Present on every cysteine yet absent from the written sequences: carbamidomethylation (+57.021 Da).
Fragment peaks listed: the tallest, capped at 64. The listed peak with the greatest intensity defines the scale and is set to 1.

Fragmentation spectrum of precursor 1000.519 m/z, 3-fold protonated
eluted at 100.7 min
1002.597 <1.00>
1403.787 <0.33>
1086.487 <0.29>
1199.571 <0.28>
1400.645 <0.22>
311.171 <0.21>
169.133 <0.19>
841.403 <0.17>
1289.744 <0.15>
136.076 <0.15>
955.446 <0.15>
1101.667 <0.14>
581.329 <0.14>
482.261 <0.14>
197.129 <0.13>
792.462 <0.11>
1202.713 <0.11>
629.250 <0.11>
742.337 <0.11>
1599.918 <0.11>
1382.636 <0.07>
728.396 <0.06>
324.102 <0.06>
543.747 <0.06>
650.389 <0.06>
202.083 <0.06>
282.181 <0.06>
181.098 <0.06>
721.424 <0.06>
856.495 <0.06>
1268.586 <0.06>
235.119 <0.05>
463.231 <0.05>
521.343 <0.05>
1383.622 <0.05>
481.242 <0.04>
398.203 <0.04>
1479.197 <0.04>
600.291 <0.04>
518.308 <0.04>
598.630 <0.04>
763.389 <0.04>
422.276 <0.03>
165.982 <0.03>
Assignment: YCPHALVNMISNPVNSTVPIAAEVFKK
Match probability: 99%
Modified residues: only the fixed ones; Monoisotopic mass: 2998.5409 Da; Matched intensity: 92%; Cleavages seen: 18 of 26; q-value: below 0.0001; Protein: Malate dehydrogenase (KK1_014685, A0A151SWU6); Residues: 135-161; Organism: Cajanus cajan; Observed mass: 2998.535 Da
Explained peaks:
422.276,y3
521.343,y4
650.389,y5
721.424,y6
792.462,y7
1002.597,y9
1101.667,y10
1202.713,y11
1289.744,y12
1403.787,y13
1599.918,y15
324.102,b2
629.250,b5
742.337,b6
841.403,b7
955.446,b8
1086.487,b9
543.747,b9++
1199.571,b10
600.291,b10++
1400.645,b12
1268.586,b11-H2O
1382.636,b12-H2O
1383.622,b12-NH3
169.133,internal PV-CO
197.129,internal PV
202.083,internal SN
235.119,internal PH
282.181,internal PIA
311.171,internal NPV
398.203,internal SNPV
482.261,internal PIAAE
518.308,internal PHALV
581.329,internal PIAAEV
136.076,Y immonium

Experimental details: Species: Cajanus cajan. Experimental condition: material: leaf. Proteins were cut into peptides with trypsin. What were the spectra measured on? Q Exactive HF.